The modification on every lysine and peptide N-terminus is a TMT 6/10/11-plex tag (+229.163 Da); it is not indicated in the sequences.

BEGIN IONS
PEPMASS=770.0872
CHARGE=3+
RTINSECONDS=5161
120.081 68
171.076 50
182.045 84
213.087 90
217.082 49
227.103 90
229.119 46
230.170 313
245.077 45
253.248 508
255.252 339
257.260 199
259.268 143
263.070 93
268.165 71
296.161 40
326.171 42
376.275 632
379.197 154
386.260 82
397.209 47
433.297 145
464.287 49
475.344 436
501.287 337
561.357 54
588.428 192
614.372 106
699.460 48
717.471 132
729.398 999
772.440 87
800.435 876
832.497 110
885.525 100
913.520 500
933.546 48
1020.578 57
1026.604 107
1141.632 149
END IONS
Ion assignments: 376.275 y1+, 475.344 y2+, 588.428 y3+, 717.471 y4+, 832.497 y5+, 933.546 y6+, 1020.578 y7+, 386.260 b2+, 501.287 b3+, 614.372 b4+, 729.398 b5+, 800.435 b6+, 913.520 b7+, 1026.604 b8+, 1141.632 b9+, 699.460 y4-H2O+, 772.440 a6+, 885.525 a7+, 217.082 int. TD, 229.119 int. DL, 245.077 int. DE, 263.070 int. DM[+15.9949], 230.170 intact tag
Ranked matches: {"GVDLDALLDM[+15.9949]STDELVK": 0.99}
Modifications: oxidation on M10; Formula: C94[13C]8H172N20[15N]2O35S; Theoretical neutral mass: 2307.2285 Da; Mass error: +4.9 ppm; Bonds covered: 15 of 16; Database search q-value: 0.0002; Order not fixed by the main ion series: G1-V2

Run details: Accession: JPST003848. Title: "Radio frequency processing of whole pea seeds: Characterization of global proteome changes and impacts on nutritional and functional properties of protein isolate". The specimen is from Lathyrus oleraceus subsp. oleraceus. Sample conditions: material: seed protein isolate. Digestion enzyme: trypsin. The mass spectrometer was Q Exactive.